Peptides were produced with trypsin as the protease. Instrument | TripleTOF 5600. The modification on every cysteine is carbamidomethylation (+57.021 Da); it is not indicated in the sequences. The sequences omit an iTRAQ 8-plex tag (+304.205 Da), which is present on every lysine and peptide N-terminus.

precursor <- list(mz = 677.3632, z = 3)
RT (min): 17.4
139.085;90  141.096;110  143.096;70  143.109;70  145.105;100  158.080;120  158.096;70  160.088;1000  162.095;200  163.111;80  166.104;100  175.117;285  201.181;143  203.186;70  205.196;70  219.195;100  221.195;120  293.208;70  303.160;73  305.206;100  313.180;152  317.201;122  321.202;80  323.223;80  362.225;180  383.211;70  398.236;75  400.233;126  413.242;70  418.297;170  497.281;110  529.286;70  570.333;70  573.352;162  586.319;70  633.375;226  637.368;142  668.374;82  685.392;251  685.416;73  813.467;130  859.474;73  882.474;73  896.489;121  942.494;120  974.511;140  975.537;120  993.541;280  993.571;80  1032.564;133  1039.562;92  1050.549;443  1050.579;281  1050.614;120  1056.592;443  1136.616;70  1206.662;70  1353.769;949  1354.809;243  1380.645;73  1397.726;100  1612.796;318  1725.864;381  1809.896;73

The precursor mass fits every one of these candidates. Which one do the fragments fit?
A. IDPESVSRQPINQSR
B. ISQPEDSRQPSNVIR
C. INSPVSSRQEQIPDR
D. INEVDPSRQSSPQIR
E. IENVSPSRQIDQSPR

Option B, ISQPEDSRQPSNVIR.

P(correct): 99%
Fragment matches:
| m/z | ion |
|---|---|
| 175.117 | y1 |
| 418.297 | b1 |
| 570.333 | y5-18 |
| 586.319 | y10(2+) |
| 633.375 | b3 |
| 668.374 | y6-17 |
| 685.392 | y6 |
| 813.467 | y7 |
| 859.474 | b5 |
| 974.511 | b6 |
| 1039.562 | y9-17 |
| 1056.592 | y9 |
| 1397.726 | y12 |
| 1612.796 | y14 |
| 1725.864 | b13-17 |